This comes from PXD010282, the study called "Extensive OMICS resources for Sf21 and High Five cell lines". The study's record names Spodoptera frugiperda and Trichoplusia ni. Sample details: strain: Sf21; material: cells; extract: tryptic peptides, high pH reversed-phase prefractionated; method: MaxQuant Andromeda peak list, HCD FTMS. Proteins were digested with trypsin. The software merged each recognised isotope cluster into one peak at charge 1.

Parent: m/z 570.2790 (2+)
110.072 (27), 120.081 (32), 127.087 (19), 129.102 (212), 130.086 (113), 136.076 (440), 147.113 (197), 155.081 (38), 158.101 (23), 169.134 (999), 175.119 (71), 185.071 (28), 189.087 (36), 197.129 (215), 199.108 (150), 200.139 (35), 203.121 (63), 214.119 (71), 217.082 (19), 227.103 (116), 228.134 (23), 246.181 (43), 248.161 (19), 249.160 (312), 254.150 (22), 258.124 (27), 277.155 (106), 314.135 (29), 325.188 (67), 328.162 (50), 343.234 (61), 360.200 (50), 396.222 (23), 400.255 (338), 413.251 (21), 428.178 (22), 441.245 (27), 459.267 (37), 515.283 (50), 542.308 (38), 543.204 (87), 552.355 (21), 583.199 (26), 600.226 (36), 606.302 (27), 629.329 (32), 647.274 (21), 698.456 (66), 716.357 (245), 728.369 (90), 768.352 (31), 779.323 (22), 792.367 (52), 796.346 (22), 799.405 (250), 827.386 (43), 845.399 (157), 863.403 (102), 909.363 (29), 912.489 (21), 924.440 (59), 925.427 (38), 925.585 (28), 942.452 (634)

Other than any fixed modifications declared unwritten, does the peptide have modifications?
Yes, the peptide is modified: oxidation on M6.

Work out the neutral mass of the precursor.
1138.543 Da, the result of (m/z minus 1.00728) times 2.

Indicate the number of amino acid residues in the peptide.
Peptide length = 10 residues.

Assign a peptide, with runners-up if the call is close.
YLAGEM(ox)VANR (prob. 99%)

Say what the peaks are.
136.08  immonium Y
175.12  y1
249.16  a2
277.16  b2
360.20  y3
459.27  y4
542.31  y5-CH4SO
606.30  y5
716.36  b7-CH4SO
728.37  y7-CH4SO
792.37  y7
799.41  y8-CH4SO
845.40  y8-H2O
863.40  y8
912.49  y9-CH4SO

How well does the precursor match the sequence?
Using the theoretical m/z of 570.2793, one obtains an error of -0.6 ppm.

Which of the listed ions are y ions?
y1, y3, y4, y5, y7 and y8.

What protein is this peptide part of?
Liver carboxylesterase 1F isoform X1 (LOC118269824, A0A9R0D602, Spodoptera frugiperda), residues 90 to 99 (not unique: other genes encoding it, 1).